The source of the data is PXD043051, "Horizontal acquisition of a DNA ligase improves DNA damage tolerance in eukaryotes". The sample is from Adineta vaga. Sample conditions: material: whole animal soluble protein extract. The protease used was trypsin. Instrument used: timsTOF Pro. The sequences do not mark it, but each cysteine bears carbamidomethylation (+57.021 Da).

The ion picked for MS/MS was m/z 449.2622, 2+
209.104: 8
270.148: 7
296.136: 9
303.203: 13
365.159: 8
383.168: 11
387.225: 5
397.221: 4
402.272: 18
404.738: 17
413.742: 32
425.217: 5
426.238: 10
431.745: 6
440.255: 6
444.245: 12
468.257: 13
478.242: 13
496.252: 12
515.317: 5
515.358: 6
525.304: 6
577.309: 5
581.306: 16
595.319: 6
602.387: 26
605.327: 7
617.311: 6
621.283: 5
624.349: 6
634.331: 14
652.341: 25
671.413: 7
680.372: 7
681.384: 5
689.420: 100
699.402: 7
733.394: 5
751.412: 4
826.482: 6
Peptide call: AHSSIVGVK 0.99
Molecular formula: C39H68N12O12; Precursor mass error: +2.1 ppm; Matched intensity: 79%; Bonds covered: 8 of 8; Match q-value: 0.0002; Residues whose order the peaks leave open: none
Labelled peaks: y7 (689.420), y8^2+ (413.742), y6 (602.387), b7 (652.341), y4 (402.272), y8-H2O^2+ (404.738), b7-H2O (634.331), b5-H2O (478.242), y3 (303.203), a5 (468.257), b5 (496.252), b4 (383.168), b3 (296.136), b2 (209.104), b4-H2O (365.159), y7-H2O (671.413), y8 (826.482), a7 (624.349), y5 (515.358), b6 (595.319), precursor-H2O^2+ (440.255), internal SSIV (387.225), internal HSSI (425.217), b6-H2O (577.309), b8-H2O (733.394), b8 (751.412)